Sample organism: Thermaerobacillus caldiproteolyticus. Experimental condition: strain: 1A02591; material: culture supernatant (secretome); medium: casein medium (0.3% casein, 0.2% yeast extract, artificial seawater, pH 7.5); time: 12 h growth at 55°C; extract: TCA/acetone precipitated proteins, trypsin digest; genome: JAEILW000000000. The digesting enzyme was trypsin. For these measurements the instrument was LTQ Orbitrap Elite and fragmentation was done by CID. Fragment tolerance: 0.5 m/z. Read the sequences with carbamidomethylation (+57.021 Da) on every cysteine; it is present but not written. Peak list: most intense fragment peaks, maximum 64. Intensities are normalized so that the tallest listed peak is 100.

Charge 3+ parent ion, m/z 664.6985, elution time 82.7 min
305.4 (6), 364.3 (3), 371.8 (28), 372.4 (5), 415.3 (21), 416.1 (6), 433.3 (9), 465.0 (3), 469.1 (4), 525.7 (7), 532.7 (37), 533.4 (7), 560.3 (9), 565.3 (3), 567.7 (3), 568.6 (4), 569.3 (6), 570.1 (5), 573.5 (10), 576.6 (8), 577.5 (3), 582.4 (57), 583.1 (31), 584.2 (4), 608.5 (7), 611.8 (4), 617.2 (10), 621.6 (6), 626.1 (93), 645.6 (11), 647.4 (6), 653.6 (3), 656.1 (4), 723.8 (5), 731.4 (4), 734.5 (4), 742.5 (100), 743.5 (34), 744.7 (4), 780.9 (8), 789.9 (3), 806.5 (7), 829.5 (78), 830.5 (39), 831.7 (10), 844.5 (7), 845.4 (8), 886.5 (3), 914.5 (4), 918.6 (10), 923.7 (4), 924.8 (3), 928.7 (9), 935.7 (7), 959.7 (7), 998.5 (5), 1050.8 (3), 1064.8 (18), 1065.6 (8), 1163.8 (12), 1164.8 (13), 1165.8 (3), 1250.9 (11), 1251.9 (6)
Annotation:
y3	305.4
y4	433.3
y5	532.7
y6	645.6
y7	742.5
y7 2+	371.8
y8	829.5
y9	928.7
y9 2+	465.0
b3	364.3
b5	608.5
b8	935.7
b9	1064.8
b10	1163.8
b10 2+	582.4
b11	1250.9
b11 2+	626.1
b14 2+	780.9
b17 2+	923.7
b10-H2O 2+	573.5
b11-H2O 2+	617.2
y4-H2O or y8 2+	415.3
y7 M+1	743.5
y8 M+1	830.5
b9 M+1	1065.6
b11 M+1	1251.9
Ranked matches:
* LIHPFPTEEVSPLVQSAK: 0.99
Modified residues: none
Chemical formula: C92H146N22O27
Calculated mass: 1991.0728 Da
Precursor error: +0.4 ppm
Bond coverage: 11 of 17
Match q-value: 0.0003
From protein: 2-oxoglutarate ferredoxin oxidoreductase subunit alpha (HNR31_003389, A0A7V9Z9W7)
Position in protein: 510-527
Order taken from the database: L1-H3, P4-F5, P6-E8, S16-A17